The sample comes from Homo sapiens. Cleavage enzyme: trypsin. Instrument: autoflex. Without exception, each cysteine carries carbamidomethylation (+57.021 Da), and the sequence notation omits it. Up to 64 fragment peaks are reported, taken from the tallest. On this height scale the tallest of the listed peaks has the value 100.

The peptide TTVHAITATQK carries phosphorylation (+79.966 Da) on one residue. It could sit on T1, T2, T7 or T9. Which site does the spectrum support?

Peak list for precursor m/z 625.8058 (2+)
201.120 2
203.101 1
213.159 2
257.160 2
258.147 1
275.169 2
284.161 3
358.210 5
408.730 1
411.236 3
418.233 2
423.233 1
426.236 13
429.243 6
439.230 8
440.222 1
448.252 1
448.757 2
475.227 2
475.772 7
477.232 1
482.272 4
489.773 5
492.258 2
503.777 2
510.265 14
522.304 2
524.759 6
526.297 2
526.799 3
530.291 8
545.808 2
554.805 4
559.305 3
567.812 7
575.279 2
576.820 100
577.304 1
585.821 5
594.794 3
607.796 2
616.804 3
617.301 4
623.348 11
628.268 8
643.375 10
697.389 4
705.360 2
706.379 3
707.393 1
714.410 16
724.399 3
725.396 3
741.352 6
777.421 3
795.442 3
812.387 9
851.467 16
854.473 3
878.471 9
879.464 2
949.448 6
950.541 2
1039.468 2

Take b(7) at 724.399 and b(8) at 795.442: this evidence fits T9 and not T7. Putting the modification on T9 matches b(5) at 510.265, b(6) at 623.348 and y(7) at 812.387; putting it on T2 does not. The modification must be on T9, not on T1, to fit b(5) at 510.265, b(6) at 623.348 and y(7) at 812.387. The site is T9: TTVHAITAT(+79.97)QK.

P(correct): 0.99
Assignments: {"b(2)": 203.10, "y(2)-H2O": 257.16, "y(2)-NH3": 258.15, "y(2)": 275.17, "b(3)-H2O": 284.16, "y(3)-H3PO4": 358.21, "a(4)": 411.24, "int(HAIT)": 423.23, "y(8)-H3PO4(2+)": 426.24, "y(4)-H3PO4": 429.24, "b(4)": 439.23, "y(8)(2+)": 475.23, "y(9)-H3PO4(2+)": 475.77, "a(5)": 482.27, "b(5)-H2O": 492.26, "b(5)": 510.27, "y(9)(2+)": 524.76, "y(10)-H3PO4(2+)": 526.30, "y(5)-H3PO4": 530.29, "y(10)(2+)": 575.28, "precursor-H3PO4(2+)": 576.82, "precursor-H2O(2+)": 616.80, "precursor-NH3(2+)": 617.30, "b(6)": 623.35, "y(5)": 628.27, "y(6)-H3PO4": 643.38, "b(7)-H2O": 706.38, "y(7)-H3PO4": 714.41, "b(7)": 724.40, "y(6)": 741.35, "b(8)-H2O": 777.42, "b(8)": 795.44, "y(7)": 812.39, "y(8)-H3PO4": 851.47, "b(9)-H3PO4": 878.47, "y(8)": 949.45, "y(9)-H3PO4": 950.54}